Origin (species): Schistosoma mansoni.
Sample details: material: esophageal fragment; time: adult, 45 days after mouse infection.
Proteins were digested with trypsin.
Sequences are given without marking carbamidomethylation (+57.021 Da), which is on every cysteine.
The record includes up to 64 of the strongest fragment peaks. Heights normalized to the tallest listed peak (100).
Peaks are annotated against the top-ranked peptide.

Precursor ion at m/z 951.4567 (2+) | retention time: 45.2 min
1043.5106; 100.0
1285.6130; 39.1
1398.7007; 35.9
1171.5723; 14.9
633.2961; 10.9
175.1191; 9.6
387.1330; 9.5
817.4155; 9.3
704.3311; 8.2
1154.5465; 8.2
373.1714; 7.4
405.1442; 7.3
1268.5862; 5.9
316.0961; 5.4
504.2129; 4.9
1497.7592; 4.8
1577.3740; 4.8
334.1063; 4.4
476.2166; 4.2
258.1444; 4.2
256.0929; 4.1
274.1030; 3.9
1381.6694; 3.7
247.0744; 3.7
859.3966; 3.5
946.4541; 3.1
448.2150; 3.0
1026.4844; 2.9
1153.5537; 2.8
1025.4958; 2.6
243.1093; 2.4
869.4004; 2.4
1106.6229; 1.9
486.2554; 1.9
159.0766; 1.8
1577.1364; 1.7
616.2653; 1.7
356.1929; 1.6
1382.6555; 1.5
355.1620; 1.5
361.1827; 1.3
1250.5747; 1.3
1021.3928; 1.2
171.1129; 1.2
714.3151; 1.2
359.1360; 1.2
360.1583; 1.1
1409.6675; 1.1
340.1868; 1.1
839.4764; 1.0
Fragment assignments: 1043.51: y10, 1285.61: y12, 1398.70: y13, 1171.57: y11, 633.30: y6, 175.12: y1, 387.13: b4-H2O, 817.42: y8, 704.33: y7, 1154.55: y11-NH3, 373.17: int(DSAV), 405.14: b4, 1268.59: y12-NH3, 316.10: b3-H2O, 504.21: b5, 1497.76: y14, 334.11: b3, 476.22: a5, 258.14: int(SAV), 256.09: int(DSA-H2O), 274.10: int(DSA), 1381.67: y13-NH3, 247.07: b2, 859.40: b8, 946.45: y9, 448.22: y4, 1026.48: y10-NH3, 1153.55: y11-H2O, 1025.50: y10-H2O, 243.11: int(NQ), 159.08: int(SA), 616.27: y6-NH3, 356.19: int(LNQ), 355.16: int(QPE), 361.18: y3, 171.11: int(AV), 714.32: b7-NH3, 340.19: int(PEL)
Peptide call: MDSAVLNQPELAGQSADR
Match confidence: 99%
Modified residues: none | Formula: C77H128N24O30S | Theoretical neutral mass: 1900.8949 Da | Intensity explained: 94% | Cleavages seen: 14 of 17 | Neutral mass: 1900.899 Da